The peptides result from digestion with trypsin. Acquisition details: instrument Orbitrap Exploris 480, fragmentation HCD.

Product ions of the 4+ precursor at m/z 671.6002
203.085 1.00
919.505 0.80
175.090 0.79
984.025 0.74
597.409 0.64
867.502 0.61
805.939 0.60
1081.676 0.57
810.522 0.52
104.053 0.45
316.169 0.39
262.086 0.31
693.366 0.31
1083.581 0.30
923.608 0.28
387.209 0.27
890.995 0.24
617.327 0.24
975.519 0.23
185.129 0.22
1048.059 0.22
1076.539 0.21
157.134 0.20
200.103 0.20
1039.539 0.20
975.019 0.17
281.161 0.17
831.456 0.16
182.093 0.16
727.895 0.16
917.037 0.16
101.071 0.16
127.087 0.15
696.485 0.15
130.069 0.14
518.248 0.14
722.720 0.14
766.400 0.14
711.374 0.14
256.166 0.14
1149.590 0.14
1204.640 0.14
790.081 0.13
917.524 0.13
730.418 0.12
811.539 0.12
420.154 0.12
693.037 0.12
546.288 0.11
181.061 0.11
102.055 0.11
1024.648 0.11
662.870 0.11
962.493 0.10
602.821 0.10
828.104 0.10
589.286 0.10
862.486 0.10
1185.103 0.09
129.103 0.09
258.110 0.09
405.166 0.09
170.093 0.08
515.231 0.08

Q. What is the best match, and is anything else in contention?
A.
1. MAIAMAQEGGIGVLHKNMTIAEQAAK, probability 99%

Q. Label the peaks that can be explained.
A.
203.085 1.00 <b2>
919.505 0.80 <y18++>
175.090 0.79 <a2>
984.025 0.74 <y19++>
597.409 0.64 <unknown>
867.502 0.61 <unknown>
805.939 0.60 <y15++>
1081.676 0.57 <unknown>
810.522 0.52 <unknown>
104.053 0.45 <imm(M)>
316.169 0.39 <b3>
262.086 0.31 <unknown>
693.366 0.31 <unknown>
1083.581 0.30 <y21++>
923.608 0.28 <unknown>
387.209 0.27 <b4>
890.995 0.24 <y17++>
617.327 0.24 <y6>
975.519 0.23 <y19-NH3++>
185.129 0.22 <int(AI)>
1048.059 0.22 <y20++>
1076.539 0.21 <y10>
157.134 0.20 <int(AI-CO)>
200.103 0.20 <int(AQ)>
1039.539 0.20 <y20-NH3++>
975.019 0.17 <y19-H2O++>
281.161 0.17 <unknown>
831.456 0.16 <y8>
182.093 0.16 <unknown>
727.895 0.16 <y13++>
917.037 0.16 <unknown>
101.071 0.16 <imm(Q)>
127.087 0.15 <unknown>
696.485 0.15 <unknown>
130.069 0.14 <unknown>
518.248 0.14 <b5>
722.720 0.14 <y21+++>
766.400 0.14 <y22+++>
711.374 0.14 <unknown>
256.166 0.14 <int(AIA)>
1149.590 0.14 <unknown>
1204.640 0.14 <y11>
790.081 0.13 <y23+++>
917.524 0.13 <unknown>
730.418 0.12 <y7>
811.539 0.12 <unknown>
420.154 0.12 <unknown>
693.037 0.12 <unknown>
546.288 0.11 <y5>
181.061 0.11 <unknown>
102.055 0.11 <imm(E)>
1024.648 0.11 <unknown>
662.870 0.11 <unknown>
962.493 0.10 <y9>
602.821 0.10 <y11++>
828.104 0.10 <unknown>
589.286 0.10 <b6>
862.486 0.10 <y16++>
1185.103 0.09 <unknown>
129.103 0.09 <y1-H2O>
258.110 0.09 <int(QE)>
405.166 0.09 <unknown>
170.093 0.08 <unknown>
515.231 0.08 <unknown>
Likely interfering peptide: NM[Oxidation]GTINVPIIVR (2+), giving 262.086: b2, 420.154: b4, 597.409: y5, 810.522: y7, 923.608: y8, 1024.648: y9, 1081.676: y10